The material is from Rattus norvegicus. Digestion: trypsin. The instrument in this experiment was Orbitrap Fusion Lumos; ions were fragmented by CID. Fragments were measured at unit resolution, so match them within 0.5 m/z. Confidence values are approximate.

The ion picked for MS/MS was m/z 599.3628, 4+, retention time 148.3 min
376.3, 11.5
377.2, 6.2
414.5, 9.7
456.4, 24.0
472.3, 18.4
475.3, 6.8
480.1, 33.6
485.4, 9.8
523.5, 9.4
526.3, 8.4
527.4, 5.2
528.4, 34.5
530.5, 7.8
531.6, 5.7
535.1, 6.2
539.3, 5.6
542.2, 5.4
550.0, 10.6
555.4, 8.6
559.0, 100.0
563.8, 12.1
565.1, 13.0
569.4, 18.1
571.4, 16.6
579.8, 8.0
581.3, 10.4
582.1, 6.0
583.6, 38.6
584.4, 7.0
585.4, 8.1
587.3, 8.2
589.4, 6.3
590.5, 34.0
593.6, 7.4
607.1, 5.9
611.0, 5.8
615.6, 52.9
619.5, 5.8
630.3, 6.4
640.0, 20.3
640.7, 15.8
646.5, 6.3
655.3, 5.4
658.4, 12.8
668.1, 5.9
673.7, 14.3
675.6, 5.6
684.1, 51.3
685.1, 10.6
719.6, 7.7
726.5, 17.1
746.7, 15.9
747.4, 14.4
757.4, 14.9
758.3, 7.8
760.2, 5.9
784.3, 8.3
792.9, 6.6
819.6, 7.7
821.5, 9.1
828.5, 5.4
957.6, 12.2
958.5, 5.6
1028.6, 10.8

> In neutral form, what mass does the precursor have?
Neutral mass = 4 × (m/z − 1.00728) = 2393.422 Da.

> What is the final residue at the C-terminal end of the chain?
Lysine, K.

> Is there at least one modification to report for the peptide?
Yes, the peptide carries a TMT 6/10/11-plex tag on the N-terminus, a TMT 6/10/11-plex tag on K12 and a TMT 6/10/11-plex tag on K16.

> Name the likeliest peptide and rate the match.
[TMT6plex]-LDEAVAEAHLGK[TMT6plex]LNVK[TMT6plex] (99%)

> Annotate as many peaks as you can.
376.3 -> y1+; 475.3 -> y2+; 480.1 -> y9+++; 530.5 -> y5++; 559.0 -> y6++; 569.4 -> b3-H2O+; 571.4 -> y3-H2O+; 583.6 -> b9++; 587.3 -> b3+; 589.4 -> y3+; 615.6 -> y7++; 640.0 -> b10++; 658.4 -> b4+; 684.1 -> y8++; 719.6 -> y9++; 757.4 -> b5+; 758.3 -> b5+ isotope; 784.3 -> y10++; 819.6 -> y11++; 828.5 -> b6+; 957.6 -> b7+; 958.5 -> b7+ isotope; 1028.6 -> b8+

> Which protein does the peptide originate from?
Adenosylhomocysteinase (Ahcy, P10760), residues 390 to 405.

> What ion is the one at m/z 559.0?
m/z 559.0, ion y6++, the last 6 residues (GKLNVK), charge 2+.

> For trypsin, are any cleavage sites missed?
Missed cleavages: 1; C-terminal to K12.